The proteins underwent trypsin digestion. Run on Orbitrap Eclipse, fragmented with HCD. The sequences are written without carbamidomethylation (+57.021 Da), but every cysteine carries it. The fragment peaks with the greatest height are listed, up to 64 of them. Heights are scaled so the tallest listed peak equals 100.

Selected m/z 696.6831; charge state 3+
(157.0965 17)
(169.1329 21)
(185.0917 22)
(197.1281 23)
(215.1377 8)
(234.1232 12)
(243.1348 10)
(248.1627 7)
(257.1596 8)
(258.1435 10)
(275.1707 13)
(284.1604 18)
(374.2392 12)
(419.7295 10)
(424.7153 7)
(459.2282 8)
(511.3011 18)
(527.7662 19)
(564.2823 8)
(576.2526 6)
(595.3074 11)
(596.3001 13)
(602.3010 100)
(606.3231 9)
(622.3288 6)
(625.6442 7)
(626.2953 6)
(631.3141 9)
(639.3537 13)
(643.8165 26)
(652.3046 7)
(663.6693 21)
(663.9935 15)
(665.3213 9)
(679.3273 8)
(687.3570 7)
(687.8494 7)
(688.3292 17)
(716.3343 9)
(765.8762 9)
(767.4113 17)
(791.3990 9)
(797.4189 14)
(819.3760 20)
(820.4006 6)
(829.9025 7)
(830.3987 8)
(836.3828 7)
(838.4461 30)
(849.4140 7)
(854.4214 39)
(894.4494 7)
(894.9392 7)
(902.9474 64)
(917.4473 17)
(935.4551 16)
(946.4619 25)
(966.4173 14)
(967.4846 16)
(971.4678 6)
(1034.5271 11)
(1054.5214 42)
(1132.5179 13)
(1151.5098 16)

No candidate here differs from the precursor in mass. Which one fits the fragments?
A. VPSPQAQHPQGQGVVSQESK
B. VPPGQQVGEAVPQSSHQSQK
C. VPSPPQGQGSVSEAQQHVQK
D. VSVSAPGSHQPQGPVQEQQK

C
b and y ions matched: 8 for A, 4 for B, 20 for C and 3 for D.

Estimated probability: 0.98
Peak assignments: 157.0965 (internal PS-CO), 169.1329 (a2), 185.0917 (internal PS), 197.1281 (b2), 257.1596 (y2-H2O), 258.1435 (y2-NH3), 275.1707 (y2), 284.1604 (b3), 374.2392 (y3), 419.7295 (y7++), 511.3011 (y4), 527.7662 (y9++), 602.3010 (y17+++), 606.3231 (b6), 622.3288 (y5-NH3), 631.3141 (y18+++), 639.3537 (y5), 767.4113 (y6), 791.3990 (b8), 838.4461 (y7), 854.4214 (y16++), 902.9474 (y17++), 917.4473 (b10-H2O), 935.4551 (b10), 946.4619 (y18++), 967.4846 (y8), 971.4678 (b19++), 1034.5271 (b11), 1054.5214 (y9)